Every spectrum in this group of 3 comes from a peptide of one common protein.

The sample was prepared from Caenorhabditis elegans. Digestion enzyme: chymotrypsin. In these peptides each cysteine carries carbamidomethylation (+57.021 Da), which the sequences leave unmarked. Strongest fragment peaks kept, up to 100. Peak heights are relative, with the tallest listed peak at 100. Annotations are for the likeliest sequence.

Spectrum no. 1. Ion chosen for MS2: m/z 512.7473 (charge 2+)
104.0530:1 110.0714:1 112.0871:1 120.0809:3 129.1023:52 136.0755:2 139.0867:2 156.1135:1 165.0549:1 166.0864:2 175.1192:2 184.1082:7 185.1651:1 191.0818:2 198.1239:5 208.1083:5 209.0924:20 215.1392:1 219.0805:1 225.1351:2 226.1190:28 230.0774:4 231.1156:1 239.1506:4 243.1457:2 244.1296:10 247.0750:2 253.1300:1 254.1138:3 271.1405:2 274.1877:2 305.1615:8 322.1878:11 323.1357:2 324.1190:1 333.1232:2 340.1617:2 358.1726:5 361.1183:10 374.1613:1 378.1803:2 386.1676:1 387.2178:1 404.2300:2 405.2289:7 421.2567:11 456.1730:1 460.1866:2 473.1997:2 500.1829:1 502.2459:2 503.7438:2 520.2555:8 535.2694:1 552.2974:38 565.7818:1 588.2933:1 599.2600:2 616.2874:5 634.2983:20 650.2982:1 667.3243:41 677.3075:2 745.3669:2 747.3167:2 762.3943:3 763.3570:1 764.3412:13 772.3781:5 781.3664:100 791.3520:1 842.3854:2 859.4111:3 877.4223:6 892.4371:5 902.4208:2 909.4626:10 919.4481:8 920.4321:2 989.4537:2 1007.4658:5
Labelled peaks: 104.0530 [imm. M], 112.0871 [imm. R-NH3], 120.0809 [imm. F], 166.0864 [y1], 219.0805 [DM-CO internal], 226.1190 [b2-H2O], 230.0774 [ND internal], 231.1156 [MV internal], 243.1457 [KN internal], 244.1296 [b2], 247.0750 [DM internal], 305.1615 [y2-NH3], 322.1878 [y2], 340.1617 [b3-H2O], 358.1726 [b3], 361.1183 [NDM internal], 387.2178 [MVR internal], 404.2300 [y3-NH3], 421.2567 [y3], 456.1730 [b4-NH3], 460.1866 [NDMV internal], 473.1997 [b4], 502.2459 [DMVR internal], 503.7438 [precursor-H2O²⁺], 535.2694 [y4-NH3], 552.2974 [y4], 650.2982 [y5-NH3], 667.3243 [y5], 763.3570 [y6-H2O], 764.3412 [y6-NH3], 781.3664 [y6], 842.3854 [b7-NH3], 859.4111 [b7], 892.4371 [y7-NH3], 909.4626 [y7]
Proposed peptide: DKNDMVRF
ID confidence: 0.99

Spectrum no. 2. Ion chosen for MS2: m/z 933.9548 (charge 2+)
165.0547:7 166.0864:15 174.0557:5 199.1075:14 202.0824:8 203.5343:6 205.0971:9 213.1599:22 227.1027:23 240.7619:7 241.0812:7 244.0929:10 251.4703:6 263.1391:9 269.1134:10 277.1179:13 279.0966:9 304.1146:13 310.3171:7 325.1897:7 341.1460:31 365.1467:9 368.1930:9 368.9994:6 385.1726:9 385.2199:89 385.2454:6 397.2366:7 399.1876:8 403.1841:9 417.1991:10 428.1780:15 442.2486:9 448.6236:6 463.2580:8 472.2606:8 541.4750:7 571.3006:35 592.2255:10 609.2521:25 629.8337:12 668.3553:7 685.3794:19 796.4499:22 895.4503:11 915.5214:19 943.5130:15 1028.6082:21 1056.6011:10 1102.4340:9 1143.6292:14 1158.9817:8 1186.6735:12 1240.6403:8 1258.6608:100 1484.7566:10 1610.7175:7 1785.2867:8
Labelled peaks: 199.1075 [PE-CO internal], 202.0824 [NS internal], 227.1027 [PE internal], 244.0929 [EN internal], 269.1134 [y2], 341.1460 [PEN internal], 365.1467 [y3-H2O], 368.1930 [b3-NH3], 385.2199 [b3], 428.1780 [PENS internal], 463.2580 [b7-H2O²⁺], 472.2606 [b7²⁺], 571.3006 [b4], 592.2255 [y5-NH3], 609.2521 [y5], 629.8337 [b10²⁺], 668.3553 [b5], 796.4499 [b6], 915.5214 [a7], 943.5130 [b7], 1028.6082 [a8], 1056.6011 [b8], 1143.6292 [b9], 1240.6403 [b10-H2O], 1258.6608 [b10], 1484.7566 [b12]
Proposed peptide: RLDWPKFLSDPENSY
ID confidence: 0.99

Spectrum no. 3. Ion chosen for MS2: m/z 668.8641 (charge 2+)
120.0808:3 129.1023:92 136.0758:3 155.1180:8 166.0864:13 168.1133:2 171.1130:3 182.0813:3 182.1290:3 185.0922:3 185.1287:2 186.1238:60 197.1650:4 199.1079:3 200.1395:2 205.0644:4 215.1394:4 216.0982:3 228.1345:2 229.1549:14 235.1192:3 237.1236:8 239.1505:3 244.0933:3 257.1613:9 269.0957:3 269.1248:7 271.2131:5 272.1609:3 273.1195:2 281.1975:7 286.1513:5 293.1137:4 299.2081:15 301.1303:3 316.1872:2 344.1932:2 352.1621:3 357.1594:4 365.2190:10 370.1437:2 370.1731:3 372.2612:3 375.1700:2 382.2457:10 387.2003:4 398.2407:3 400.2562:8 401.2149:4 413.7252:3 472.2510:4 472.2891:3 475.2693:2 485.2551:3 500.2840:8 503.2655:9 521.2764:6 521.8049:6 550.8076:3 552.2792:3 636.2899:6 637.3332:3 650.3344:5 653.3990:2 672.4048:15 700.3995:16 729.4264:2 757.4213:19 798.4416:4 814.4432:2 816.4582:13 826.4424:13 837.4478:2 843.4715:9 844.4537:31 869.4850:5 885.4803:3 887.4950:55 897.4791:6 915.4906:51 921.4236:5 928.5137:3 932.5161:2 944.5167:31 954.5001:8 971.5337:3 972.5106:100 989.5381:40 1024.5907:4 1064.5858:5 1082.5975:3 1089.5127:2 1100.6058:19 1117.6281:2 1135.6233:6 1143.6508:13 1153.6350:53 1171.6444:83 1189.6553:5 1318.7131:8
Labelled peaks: 120.0808 [imm. F], 166.0864 [y1], 171.1130 [IG internal], 186.1238 [GK internal], 200.1395 [KA internal], 215.1394 [TI internal], 216.0982 [GSA internal], 237.1236 [y2], 257.1613 [AGK internal], 269.1248 [b2-NH3], 273.1195 [GSAG internal], 286.1513 [b2], 344.1932 [SAGK internal], 365.2190 [y3], 370.1731 [b3-NH3], 387.2003 [b3], 413.7252 [b8-H2O²⁺], 472.2891 [a4], 500.2840 [b4], 550.8076 [b11²⁺], 637.3332 [y7], 672.4048 [a6], 700.3995 [b6], 729.4264 [a7], 757.4213 [b7], 816.4582 [a8], 826.4424 [b8-H2O], 837.4478 [y9], 844.4537 [b8], 887.4950 [a9], 897.4791 [b9-H2O], 915.4906 [b9], 932.5161 [y10-H2O], 944.5167 [a10], 954.5001 [b10-H2O], 972.5106 [b10], 1082.5975 [b11-H2O], 1100.6058 [b11], 1143.6508 [a12], 1153.6350 [b12-H2O], 1171.6444 [b12]
Proposed peptide: ERTISIGSAGKAF
ID confidence: 0.99

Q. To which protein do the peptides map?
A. Kynurenine--oxoglutarate transaminase (nkat-3, Q8MP09).

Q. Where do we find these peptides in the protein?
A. DKNDMVRF (240-247), ERTISIGSAGKAF (255-267), RLDWPKFLSDPENSY (311-325).

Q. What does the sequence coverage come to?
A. Coverage: 36 of 441 residues, 8%.